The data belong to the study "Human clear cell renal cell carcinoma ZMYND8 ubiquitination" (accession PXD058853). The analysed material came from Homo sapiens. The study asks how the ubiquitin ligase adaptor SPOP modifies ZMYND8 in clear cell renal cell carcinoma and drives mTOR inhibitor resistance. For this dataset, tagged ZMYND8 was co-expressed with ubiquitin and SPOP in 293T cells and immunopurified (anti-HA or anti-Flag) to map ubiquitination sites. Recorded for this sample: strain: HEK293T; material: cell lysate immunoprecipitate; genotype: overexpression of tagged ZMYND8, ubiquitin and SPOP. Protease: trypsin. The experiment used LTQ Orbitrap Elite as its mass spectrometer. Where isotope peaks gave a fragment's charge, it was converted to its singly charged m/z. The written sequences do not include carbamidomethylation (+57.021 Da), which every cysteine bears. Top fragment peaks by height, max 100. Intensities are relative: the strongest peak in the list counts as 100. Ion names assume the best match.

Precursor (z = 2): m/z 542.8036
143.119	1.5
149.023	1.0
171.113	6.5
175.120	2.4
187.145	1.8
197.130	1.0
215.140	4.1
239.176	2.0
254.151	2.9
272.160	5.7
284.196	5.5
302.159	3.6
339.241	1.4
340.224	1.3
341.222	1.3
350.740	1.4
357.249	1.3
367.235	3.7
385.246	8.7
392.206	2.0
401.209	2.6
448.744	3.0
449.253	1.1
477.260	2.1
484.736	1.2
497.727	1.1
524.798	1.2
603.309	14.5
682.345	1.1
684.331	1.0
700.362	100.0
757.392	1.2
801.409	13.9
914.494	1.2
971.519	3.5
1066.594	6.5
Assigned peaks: {"175.12": "y1 +R", "603.31": "y5", "302.16": "y5++", "700.36": "y6 +P", "801.41": "y7 +T", "401.21": "y7++", "914.49": "y8 +L", "971.52": "y9 +G", "171.11": "b2 +LG", "284.20": "b3 +L", "385.25": "b4 +T", "682.35": "y6-H2O", "392.21": "y7-H2O++", "448.74": "y8-H2O++", "477.26": "y9-H2O++", "367.24": "b4-H2O", "143.12": "a2", "357.25": "a4", "187.15": "internal LT-CO", "197.13": "internal LT-H2O", "215.14": "internal LT", "254.15": "internal GLT-H2O", "272.16": "internal GLT"}
Top hit: LGLTPPTTER
P(correct): 99%
Modified residues: none
Elemental formula: C47H81N13O16
Monoisotopic mass: 1083.5924 Da
From protein: Non-POU domain-containing octamer-binding protein (NONO, Q15233)
Organism: Homo sapiens
Observed mass: 1083.593 Da
Cleavage: one end was not made by the enzyme